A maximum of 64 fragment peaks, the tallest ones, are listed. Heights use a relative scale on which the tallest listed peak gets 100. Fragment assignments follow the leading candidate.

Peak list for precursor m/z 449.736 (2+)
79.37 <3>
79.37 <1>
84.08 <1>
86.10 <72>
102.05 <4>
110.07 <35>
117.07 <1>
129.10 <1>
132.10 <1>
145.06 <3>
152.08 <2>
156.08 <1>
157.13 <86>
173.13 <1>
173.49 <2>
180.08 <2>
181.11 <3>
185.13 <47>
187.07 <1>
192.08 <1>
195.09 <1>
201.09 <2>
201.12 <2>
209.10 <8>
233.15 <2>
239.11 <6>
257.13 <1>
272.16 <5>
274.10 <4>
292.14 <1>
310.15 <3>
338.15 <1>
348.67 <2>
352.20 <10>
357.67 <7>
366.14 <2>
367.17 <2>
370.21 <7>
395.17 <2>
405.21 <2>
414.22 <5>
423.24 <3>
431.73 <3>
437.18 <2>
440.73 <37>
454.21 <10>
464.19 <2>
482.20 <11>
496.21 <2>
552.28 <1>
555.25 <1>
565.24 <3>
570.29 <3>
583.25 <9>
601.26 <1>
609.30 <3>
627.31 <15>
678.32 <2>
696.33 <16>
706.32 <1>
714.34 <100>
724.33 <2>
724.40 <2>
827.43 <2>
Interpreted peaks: 132.10 is y1 +I | 233.15 is y2 +T | 370.21 is y3 +H | 570.29 is y5 +EA | 627.31 is y6 +G | 714.34 is y7 +S | 357.67 is y7(2+) | 827.43 is y8 +L | 414.22 is y8(2+) | 185.13 is b2 +AL | 272.16 is b3 +S | 352.20 is y3-H2O | 423.24 is y4-H2O | 552.28 is y5-H2O | 609.30 is y6-H2O | 696.33 is y7-H2O | 348.67 is y7-H2O(2+) | 405.21 is y8-H2O(2+) | 157.13 is a2 | 440.73 is precursor-H2O(2+) | 117.07 is int SG-CO | 145.06 is int SG | 173.13 is int LS-CO | 181.11 is int AH-CO | 187.07 is int GE | 201.09 is int EA | 201.12 is int LS | 209.10 is int AH | 239.11 is int HT | 274.10 is int SGE | 292.14 is int AHT-H2O | 310.15 is int AHT | 338.15 is int EAH | 395.17 is int GEAH | 86.10 is L/I immonium | 102.05 is E immonium | 110.07 is H immonium
Sequence: ALSGEAHTI
Confidence: 0.99
PTMs: none; Elemental formula: C38H63N11O14; Bond coverage: 7 of 8; Taxon: Homo sapiens; Order taken from the database: E5-A6

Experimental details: Organism of origin: Homo sapiens. Experimental condition: run type: fraction series; strain: SK-N-MC expressing HLA-A*02:01; material: cells; health: Ewing sarcoma; treatment: interferon gamma; dose: 100 IU/mL; time: 24 h; extract: HLA class I peptides (bb7.2 immunoprecipitation); fraction: 2. The peptides went into the measurement without being digested by a protease. Mass spectrometer: Orbitrap Fusion. Fragmentation method: HCD.